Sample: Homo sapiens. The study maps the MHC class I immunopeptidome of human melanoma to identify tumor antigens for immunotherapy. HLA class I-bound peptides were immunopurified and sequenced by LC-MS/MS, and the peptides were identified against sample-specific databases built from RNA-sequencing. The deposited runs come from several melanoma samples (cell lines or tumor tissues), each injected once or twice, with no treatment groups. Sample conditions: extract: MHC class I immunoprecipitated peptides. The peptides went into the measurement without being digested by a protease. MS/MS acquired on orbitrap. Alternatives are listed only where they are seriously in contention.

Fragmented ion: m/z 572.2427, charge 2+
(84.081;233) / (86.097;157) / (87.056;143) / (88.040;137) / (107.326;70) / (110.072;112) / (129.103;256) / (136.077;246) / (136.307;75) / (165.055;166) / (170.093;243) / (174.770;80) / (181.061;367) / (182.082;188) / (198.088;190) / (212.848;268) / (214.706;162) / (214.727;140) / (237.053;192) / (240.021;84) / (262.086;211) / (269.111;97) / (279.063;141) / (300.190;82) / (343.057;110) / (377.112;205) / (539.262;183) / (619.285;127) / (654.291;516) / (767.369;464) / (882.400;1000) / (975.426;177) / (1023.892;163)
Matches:
1. NM(+15.99)DLDRNSY [high]
Mods: oxidation on M2; Formula: C45H70N14O19S; Theoretical neutral mass: 1142.4662 Da; Explained intensity: 53%; Cleavages seen: 6 of 8; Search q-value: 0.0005; Source protein: Integrin alpha-6 (ITGA6, P23229); Species: Homo sapiens; Observed mass: 1142.471 Da
What each peak is:
(84.081;233) "unknown" / (86.097;157) "imm. L/I" / (87.056;143) "a1" / (88.040;137) "imm. D" / (107.326;70) "unknown" / (110.072;112) "unknown" / (129.103;256) "unknown" / (136.077;246) "imm. Y" / (136.307;75) "unknown" / (165.055;166) "unknown" / (170.093;243) "unknown" / (174.770;80) "unknown" / (181.061;367) "unknown" / (182.082;188) "y1" / (198.088;190) "b2-CH4SO" / (212.848;268) "unknown" / (214.706;162) "unknown" / (214.727;140) "unknown" / (237.053;192) "unknown" / (240.021;84) "unknown" / (262.086;211) "b2" / (269.111;97) "y2" / (279.063;141) "unknown" / (300.190;82) "unknown" / (343.057;110) "unknown" / (377.112;205) "b3" / (539.262;183) "y4" / (619.285;127) "unknown" / (654.291;516) "y5" / (767.369;464) "y6" / (882.400;1000) "y7" / (975.426;177) "unknown" / (1023.892;163) "unknown"